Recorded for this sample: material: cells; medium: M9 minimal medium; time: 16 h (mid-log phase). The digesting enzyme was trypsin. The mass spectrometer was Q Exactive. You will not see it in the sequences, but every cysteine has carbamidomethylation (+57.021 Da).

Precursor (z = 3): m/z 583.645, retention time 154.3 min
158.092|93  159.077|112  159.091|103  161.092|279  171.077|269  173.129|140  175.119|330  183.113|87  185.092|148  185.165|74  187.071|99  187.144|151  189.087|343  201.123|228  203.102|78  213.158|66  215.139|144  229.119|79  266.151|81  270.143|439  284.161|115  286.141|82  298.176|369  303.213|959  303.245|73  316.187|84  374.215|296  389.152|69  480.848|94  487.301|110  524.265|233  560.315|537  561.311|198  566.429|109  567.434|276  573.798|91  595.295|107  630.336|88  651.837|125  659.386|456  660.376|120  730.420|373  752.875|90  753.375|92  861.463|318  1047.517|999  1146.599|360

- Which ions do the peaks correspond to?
  y1-NH3 158.092
int. GE-CO 159.077
a2 161.092
b2-H2O 171.077
int. TV-CO 173.129
y1 175.119
int. TV-H2O 183.113
int. TT-H2O 185.092
int. LV-CO 185.165
int. GE 187.071
int. TL-CO 187.144
b2 189.087
int. TV 201.123
int. TT 203.102
int. LV 213.158
int. TL 215.139
b3-H2O 270.143
int. VGE 286.141
int. TTL-H2O 298.176
y2 303.213
int. TTL 316.187
int. GEMA 389.152
y10^2+ 524.265
y5 560.315
y11^2+ 573.798
y12^2+ 630.336
y6 659.386
y7 730.420
y8 861.463
y10 1047.517
y11 1146.599

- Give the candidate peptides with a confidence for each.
  STVTTLVGEMAVAADKR
Certainty: 0.99
Alternative assignments: none

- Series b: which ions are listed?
  b2.

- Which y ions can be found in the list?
  y1, y2, y5, y6, y7, y8, y10, y11 and y12.